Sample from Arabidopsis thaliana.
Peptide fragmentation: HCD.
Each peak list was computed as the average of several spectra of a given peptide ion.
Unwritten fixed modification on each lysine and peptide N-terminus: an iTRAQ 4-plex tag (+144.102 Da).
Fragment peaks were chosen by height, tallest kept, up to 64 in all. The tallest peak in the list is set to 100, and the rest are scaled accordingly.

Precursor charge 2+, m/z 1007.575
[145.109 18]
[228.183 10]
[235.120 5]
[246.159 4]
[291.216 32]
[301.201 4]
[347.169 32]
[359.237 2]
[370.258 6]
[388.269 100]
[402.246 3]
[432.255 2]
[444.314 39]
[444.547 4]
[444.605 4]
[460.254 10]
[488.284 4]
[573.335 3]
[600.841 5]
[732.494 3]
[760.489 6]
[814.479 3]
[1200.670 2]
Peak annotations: y(1) (291.216), y(2) (388.269), y(6) (814.479), b(1) (246.159), b(2) (359.237), b(3) (488.284), b(4) (760.489), b(8) (1200.670), b(8)^2 (600.841), y(2)-H2O (370.258), a(4) (732.494), internal EK (402.246), whole tag (145.109)
Possible sequences:
1. TIEKPVEDPSELPK (0.99)
Modifications: only the fixed ones | Elemental formula: C82[13C]9H152N19[15N]3O28 | Calculated monoisotopic mass: 2013.1359 Da | Cleavages seen: 7 of 13 | Protein: Glutamine synthetase, chloroplastic/mitochondrial (GLN2, Q43127)